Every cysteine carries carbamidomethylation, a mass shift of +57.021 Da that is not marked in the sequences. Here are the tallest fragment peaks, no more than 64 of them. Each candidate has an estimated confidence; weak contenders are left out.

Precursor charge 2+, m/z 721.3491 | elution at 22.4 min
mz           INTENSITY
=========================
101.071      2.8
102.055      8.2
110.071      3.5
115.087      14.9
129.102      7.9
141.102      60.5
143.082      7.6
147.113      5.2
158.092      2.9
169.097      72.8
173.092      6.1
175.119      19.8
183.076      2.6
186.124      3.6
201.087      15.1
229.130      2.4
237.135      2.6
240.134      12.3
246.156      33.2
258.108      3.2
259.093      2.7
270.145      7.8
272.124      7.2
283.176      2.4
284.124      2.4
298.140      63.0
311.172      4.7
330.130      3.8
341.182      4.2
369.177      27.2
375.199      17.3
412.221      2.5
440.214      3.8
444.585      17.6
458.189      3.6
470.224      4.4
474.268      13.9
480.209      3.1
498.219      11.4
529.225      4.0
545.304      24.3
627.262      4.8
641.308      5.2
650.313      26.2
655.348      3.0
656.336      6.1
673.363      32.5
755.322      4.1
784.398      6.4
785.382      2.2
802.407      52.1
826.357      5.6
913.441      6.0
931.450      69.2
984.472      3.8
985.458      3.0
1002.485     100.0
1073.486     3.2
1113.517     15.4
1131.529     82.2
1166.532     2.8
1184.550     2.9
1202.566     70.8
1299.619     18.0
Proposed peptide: AAPAEAEEQAVEAR (prob. 0.99)
Mods: none; Error: -0.6 ppm; Bonds covered: 12 of 13; From protein: Matrix-remodeling-associated protein 7 (MXRA7, P84157); Organism: Homo sapiens; Neutral mass: 1440.684 Da; Order not shown by the fragments: none
Peaks accounted for: 101.07 is imm(Q), 102.06 is imm(E), 115.09 is a2, 141.10 is internal AP-CO, 143.08 is b2, 158.09 is y1-NH3, 169.10 is internal AP, 173.09 is internal AE-CO, 175.12 is y1, 183.08 is internal AE-H2O, 201.09 is internal AE, 229.13 is y2-NH3, 240.13 is b3, 246.16 is y2, 258.11 is internal EQ, 259.09 is internal EE, 272.12 is internal AEA, 283.18 is a4, 298.14 is internal PAE, 311.17 is b4, 330.13 is internal EAE, 369.18 is internal APAE, 375.20 is y3, 412.22 is a5, 440.21 is b5, 458.19 is internal AEEQ, 474.27 is y4, 498.22 is internal PAEAE, 545.30 is y5, 627.26 is internal PAEAEE, 641.31 is y12-H2O^2, 650.31 is y12^2, 655.35 is y6-H2O, 656.34 is y6-NH3, 673.36 is y6, 784.40 is y7-H2O, 785.38 is y7-NH3, 802.41 is y7, 913.44 is y8-H2O, 931.45 is y8, 984.47 is y9-H2O, 985.46 is y9-NH3, 1002.49 is y9, 1113.52 is y10-H2O, 1131.53 is y10, 1184.55 is y11-H2O, 1202.57 is y11, 1299.62 is y12

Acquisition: The sample derives from Homo sapiens. Experimental condition: clinical group: histologically normal; time: adult; material: adrenal gland; extract: basic reversed-phase peptide fractionation; method: basic reversed-phase fractionation, LTQ Orbitrap Velos; fraction: 36. Fragmentation = HCD.